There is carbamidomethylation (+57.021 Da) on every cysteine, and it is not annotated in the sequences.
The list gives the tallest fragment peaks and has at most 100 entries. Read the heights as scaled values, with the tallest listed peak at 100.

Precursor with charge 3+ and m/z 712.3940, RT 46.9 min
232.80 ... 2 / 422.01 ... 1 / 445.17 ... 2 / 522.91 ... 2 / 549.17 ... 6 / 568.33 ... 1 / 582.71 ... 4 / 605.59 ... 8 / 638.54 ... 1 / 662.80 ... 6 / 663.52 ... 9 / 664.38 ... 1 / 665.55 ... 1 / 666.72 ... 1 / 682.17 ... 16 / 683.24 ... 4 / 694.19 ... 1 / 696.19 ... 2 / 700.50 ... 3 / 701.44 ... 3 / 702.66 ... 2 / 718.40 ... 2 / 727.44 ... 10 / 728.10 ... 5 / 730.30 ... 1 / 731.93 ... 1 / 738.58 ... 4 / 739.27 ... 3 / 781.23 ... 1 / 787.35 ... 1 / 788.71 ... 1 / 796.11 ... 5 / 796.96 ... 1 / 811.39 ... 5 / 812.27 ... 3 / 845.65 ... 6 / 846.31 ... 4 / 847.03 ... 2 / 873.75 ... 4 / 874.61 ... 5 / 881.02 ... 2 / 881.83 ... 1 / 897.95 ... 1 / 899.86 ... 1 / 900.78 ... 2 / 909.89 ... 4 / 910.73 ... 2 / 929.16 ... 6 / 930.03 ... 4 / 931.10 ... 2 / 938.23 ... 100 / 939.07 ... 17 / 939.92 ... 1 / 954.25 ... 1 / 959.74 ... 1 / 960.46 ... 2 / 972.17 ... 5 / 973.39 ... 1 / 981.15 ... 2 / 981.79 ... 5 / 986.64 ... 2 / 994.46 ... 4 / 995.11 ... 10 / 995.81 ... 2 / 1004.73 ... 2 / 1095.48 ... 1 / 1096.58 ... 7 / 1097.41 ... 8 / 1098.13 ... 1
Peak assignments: {"662.80": "y13++", "727.44": "y14++ +E", "881.02": "y17++ +AVD[+21.9819]", "938.23": "y19++ +GG", "994.46": "y20++ +I", "663.52": "y20+++", "682.17": "b7", "995.11": "b20++", "683.24": "b7 M+1"}
Candidate sequences:
* FIGGAVDEPVRPFVAILGGAK with a sodium ion in place of a proton (+21.982 Da) (unlocalised) | 90%
From protein: Phosphoglycerate kinase (pgk, A0A2T5IN96)
Species: Trichococcus patagoniensis

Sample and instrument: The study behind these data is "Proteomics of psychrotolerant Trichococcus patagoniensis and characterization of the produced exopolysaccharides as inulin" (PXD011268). Material from Trichococcus patagoniensis was analysed. Recorded for this sample: strain: DSM 18806T; material: cells; treatment: growth at 30 °C; extract: French press lysate, in-gel tryptic digest; fraction: gel slice b. Enzymatic digestion was performed using trypsin. Fragment spectra were generated by CID and measured on LTQ Orbitrap. Fragment masses are of low resolution, good to about 0.5 m/z.